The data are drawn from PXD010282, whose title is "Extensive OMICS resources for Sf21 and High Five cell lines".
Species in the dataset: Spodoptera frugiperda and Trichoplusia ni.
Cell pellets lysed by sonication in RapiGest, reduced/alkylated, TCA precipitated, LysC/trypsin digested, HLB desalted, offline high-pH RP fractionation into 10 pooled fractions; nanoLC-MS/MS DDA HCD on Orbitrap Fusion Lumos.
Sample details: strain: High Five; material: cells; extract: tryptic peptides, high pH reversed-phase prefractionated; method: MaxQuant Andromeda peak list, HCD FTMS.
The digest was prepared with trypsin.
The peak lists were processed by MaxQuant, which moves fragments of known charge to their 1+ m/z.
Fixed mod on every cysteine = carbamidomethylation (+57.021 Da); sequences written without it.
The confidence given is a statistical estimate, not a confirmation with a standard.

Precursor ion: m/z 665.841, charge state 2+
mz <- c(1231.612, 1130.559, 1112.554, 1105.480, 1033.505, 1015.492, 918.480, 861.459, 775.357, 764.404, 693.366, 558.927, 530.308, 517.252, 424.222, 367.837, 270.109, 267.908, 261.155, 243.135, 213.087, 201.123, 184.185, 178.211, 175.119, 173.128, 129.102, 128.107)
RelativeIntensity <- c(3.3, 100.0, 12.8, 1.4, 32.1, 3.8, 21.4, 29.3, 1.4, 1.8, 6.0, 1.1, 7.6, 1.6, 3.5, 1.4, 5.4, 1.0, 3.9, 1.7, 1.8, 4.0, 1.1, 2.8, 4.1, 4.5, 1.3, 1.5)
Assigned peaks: 175.12 [y1 +R] | 530.31 [y5] | 693.37 [y6 +Y] | 764.40 [y7 +A] | 861.46 [y8 +P] | 918.48 [y9 +G] | 1033.51 [y10 +N(+0.98)] | 517.25 [y10++] | 1130.56 [y11 +P] | 1231.61 [y12 +T] | 201.12 [b2 +VT] | 173.13 [a2] | 213.09 [PN(+0.98) internal] | 270.11 [PN(+0.98)G internal]
Top candidate: VTPN(+0.98)GPAYNAGLR (prob. 99%)
Elemental formula: C58H91N17O19 | Theoretical neutral mass: 1329.6677 Da | Matched intensity: 85% | Backbone bonds with an ion: 9 of 12